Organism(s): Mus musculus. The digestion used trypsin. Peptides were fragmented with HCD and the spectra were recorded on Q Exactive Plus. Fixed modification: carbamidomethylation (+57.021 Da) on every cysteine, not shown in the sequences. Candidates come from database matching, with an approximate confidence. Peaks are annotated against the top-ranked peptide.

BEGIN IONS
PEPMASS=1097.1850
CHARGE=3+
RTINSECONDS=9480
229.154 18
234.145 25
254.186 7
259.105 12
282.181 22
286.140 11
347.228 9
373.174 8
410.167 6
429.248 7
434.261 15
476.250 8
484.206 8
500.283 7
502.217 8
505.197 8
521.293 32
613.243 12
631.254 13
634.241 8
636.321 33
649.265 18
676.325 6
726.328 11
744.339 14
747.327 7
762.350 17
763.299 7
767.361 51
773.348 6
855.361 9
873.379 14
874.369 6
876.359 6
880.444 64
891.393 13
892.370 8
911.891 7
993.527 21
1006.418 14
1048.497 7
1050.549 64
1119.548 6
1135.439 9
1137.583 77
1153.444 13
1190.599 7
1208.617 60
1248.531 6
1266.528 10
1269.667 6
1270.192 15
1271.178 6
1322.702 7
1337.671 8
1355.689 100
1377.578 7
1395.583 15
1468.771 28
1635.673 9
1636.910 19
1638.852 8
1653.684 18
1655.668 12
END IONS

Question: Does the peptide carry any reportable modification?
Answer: Yes. What should be reported: oxidation on M10.

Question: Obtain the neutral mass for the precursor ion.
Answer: M = (m/z − 1.00728) × 3 = 3288.533 Da.

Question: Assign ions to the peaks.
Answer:
mz,ion
234.145,y2 +SK
347.228,y3 +I
434.261,y4 +S
521.293,y5 +S
636.321,y6 +D
767.361,y7 +M
880.444,y8 +I
993.527,y9 +I
1050.549,y10 +G
1137.583,y11 +S
1208.617,y12 +A
1355.689,y13 +F
1468.771,y14 +I
649.265,b6
762.350,b7 +L
891.393,b8 +E
1006.418,b9 +D
1266.528,b11 +M[Oxidation]L
1395.583,b12 +E
1653.684,b15 +SGN
1190.599,y12-H2O
1337.671,y13-H2O
286.140,b3-H2O
373.174,b4-H2O
502.217,b5-H2O
631.254,b6-H2O
744.339,b7-H2O
873.379,b8-H2O
1135.439,b10-H2O
1248.531,b11-H2O
1377.578,b12-H2O
1635.673,b15-H2O
259.105,int SGN
282.181,int PAI
429.248,int PAIF
500.283,int PAIFA
505.197,int LEDM[Oxidation]

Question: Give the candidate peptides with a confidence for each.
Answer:
1. TTTSEELEDM[Oxidation]LESGNPAIFASGIIMDSSISK - 0.99

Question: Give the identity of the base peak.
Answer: The ion y13 accounts for m/z 1355.689: the last 13 residues (FASGIIMDSSISK), charge 1+.

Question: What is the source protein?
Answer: Syntaxin-1A (Stx1a, O35526), residues 159 to 189.

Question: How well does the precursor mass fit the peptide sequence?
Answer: The expected m/z is 1097.1828, making the error +2.0 ppm.